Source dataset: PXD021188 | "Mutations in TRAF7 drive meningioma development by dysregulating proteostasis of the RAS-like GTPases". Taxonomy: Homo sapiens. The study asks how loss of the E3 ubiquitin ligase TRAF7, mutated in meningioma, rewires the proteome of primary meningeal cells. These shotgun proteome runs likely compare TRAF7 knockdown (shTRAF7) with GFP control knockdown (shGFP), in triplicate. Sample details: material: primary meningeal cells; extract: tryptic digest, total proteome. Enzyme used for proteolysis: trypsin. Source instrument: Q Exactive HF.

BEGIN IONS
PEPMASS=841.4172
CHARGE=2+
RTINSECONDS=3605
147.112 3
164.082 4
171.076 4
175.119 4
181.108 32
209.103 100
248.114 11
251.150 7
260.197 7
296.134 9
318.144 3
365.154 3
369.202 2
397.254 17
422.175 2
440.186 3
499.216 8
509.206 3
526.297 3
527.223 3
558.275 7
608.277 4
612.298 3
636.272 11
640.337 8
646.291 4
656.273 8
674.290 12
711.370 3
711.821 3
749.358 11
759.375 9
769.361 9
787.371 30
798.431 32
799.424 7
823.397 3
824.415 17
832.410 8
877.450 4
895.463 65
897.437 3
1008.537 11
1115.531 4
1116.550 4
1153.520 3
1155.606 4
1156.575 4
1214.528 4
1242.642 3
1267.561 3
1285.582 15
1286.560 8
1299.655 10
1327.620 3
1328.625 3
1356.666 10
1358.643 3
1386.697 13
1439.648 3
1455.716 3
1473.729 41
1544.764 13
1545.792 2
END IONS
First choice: HASSGSFLPSANEHLK (confidence 99%)
Elemental formula: C73H112N22O24 | Precursor error: -1.3 ppm | Share of listed intensity explained: 75% | Source protein: Glutaredoxin-3 (GLRX3, O76003) | Protein positions: 115-130 | Measured neutral mass: 1680.820 Da
Fragment annotation: 147.112 (y1+); 260.197 (y2+); 397.254 (y3+); 526.297 (y4+); 640.337 (y5+); 711.370 (y6+); 895.463 (y8+); 1008.537 (y9+); 1155.606 (y10+); 1242.642 (y11+); 1299.655 (y12+); 1386.697 (y13+); 1473.729 (y14+); 1544.764 (y15+); 209.103 (b2+); 296.134 (b3+); 440.186 (b5+); 527.223 (b6+); 674.290 (b7+); 787.371 (b8+); 1285.582 (b13+); 711.821 (b14++); 877.450 (y8-H2O+); 1455.716 (y14-H2O+); 365.154 (b4-H2O+); 422.175 (b5-H2O+); 509.206 (b6-H2O+); 656.273 (b7-H2O+); 769.361 (b8-H2O+); 1267.561 (b13-H2O+); 181.108 (a2+); 646.291 (a7+); 759.375 (a8+); 832.410 (p-H2O++); 251.150 (internal HL); 499.216 (internal PSANE); 636.272 (internal PSANEH)